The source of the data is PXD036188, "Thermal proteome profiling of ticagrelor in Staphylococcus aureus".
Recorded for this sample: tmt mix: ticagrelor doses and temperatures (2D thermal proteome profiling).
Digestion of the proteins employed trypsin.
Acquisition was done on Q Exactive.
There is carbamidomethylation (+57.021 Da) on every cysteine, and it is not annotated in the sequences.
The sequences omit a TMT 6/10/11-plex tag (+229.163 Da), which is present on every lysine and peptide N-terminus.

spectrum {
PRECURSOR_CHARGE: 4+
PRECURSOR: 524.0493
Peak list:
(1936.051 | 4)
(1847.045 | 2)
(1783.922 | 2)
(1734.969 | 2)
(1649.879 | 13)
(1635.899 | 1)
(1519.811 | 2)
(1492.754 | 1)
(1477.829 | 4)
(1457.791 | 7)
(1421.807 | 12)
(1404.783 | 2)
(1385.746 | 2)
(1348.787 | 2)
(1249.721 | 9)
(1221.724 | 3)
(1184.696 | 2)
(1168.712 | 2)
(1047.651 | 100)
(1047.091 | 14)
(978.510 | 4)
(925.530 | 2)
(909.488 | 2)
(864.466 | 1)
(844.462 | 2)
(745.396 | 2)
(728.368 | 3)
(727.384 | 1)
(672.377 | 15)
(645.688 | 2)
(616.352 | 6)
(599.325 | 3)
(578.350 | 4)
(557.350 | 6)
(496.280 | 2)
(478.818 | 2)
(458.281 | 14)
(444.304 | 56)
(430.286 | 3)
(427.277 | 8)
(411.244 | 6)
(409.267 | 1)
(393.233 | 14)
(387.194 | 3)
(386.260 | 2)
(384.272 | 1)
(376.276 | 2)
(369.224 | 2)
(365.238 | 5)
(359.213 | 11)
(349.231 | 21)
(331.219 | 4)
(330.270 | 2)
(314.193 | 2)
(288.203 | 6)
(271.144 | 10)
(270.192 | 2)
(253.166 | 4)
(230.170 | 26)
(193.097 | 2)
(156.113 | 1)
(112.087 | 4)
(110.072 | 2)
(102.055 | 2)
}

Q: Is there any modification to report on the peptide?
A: No, there is none to report.

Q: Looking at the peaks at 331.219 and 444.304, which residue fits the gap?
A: The difference is 113.085, which corresponds to leucine or isoleucine (L/I), residue mass 113.084.

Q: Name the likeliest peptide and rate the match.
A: EVVDGYKVEGDLRR
Certainty: high
Other candidates: none

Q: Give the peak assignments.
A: 331.219: y2 +RR | 444.304: y3 +L | 616.352: y5 +GD | 745.396: y6 +E | 844.462: y7 +V | 1421.807: y10 +GYK | 1635.899: y12 +VD | 1734.969: y13 +V | 359.213: b1 +E | 458.281: b2 +V | 557.350: b3 +V | 672.377: b4 +D | 1249.721: b7 +GYK | 1348.787: b8 +V | 1477.829: b9 +E | 1649.879: b11 +GD | 314.193: y2-17 | 427.277: y3-17 | 599.325: y5-17 | 727.384: y6-18 | 728.368: y6-17 | 1184.696: y8-17 | 1404.783: y10-17 | 1519.811: y11-17 | 430.286: a2 | 1221.724: a7 | 1047.091: parent^2 | 270.192: internal LR | 578.350: internal GYK | 102.055: immonium E | 112.087: immonium R-17 | 230.170: intact tag

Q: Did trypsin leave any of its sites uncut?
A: Yes; the enzyme missed 2, after K7 and R13.

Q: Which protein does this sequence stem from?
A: Small ribosomal subunit protein uS13 (rpsM, P66387), residues 58 to 71.

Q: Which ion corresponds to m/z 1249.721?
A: Ion: b7. m/z: 1249.721. Corresponds to the first 7 residues (EVVDGYK), charge 1+.

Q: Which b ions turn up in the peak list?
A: b1, b2, b3, b4, b7, b8, b9 and b11.